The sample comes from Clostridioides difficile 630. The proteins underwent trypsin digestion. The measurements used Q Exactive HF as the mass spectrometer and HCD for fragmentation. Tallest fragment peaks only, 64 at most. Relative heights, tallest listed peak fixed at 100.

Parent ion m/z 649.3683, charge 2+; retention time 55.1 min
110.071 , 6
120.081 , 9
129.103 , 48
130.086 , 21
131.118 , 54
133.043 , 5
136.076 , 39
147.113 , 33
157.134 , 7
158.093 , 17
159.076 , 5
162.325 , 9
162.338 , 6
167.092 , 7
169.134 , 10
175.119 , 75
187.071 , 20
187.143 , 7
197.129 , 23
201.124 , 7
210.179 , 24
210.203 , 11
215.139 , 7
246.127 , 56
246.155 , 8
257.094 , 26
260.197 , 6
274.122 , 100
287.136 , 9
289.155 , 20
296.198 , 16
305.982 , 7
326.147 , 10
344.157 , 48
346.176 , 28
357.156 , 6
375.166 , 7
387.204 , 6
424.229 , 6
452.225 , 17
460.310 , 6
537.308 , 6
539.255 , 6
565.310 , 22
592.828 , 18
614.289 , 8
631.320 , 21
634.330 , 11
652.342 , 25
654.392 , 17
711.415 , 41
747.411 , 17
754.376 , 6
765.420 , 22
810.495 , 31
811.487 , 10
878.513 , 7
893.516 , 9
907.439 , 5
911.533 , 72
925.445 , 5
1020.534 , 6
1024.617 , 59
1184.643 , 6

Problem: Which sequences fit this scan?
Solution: IC[Carbamidomethyl]ITVGH[Carbamidomethyl]SILK
Probability: 0.90

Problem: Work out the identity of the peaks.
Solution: 110.071: imm. H, 129.103: y(1)-H2O, 130.086: y(1)-NH3, 133.043: imm. C(cam), 147.113: y(1), 246.127: a(2), 260.197: y(2), 274.122: b(2), 387.204: b(3), 452.225: internal TVGH[Carbamidomethyl], 460.310: y(4), 592.828: y(10)++, 654.392: y(5), 711.415: y(6), 810.495: y(7), 893.516: y(8)-H2O, 907.439: b(8)-H2O, 911.533: y(8), 925.445: b(8), 1020.534: b(9)-H2O, 1024.617: y(9), 1184.643: y(10)

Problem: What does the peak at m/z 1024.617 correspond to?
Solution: m/z 1024.617 is identified as y(9), representing the last 9 residues (ITVGHSILK), charge 1+.

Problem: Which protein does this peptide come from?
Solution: N-acetylmuramoyl-L-alanine amidase CwlD (SAMEA3375112_01996, A0A9X8WQK8), residues 3 to 13 (other genes whose proteins hold it: 10).

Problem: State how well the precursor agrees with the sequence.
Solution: Referenced to the computed m/z of 649.3685, the error is -0.3 ppm.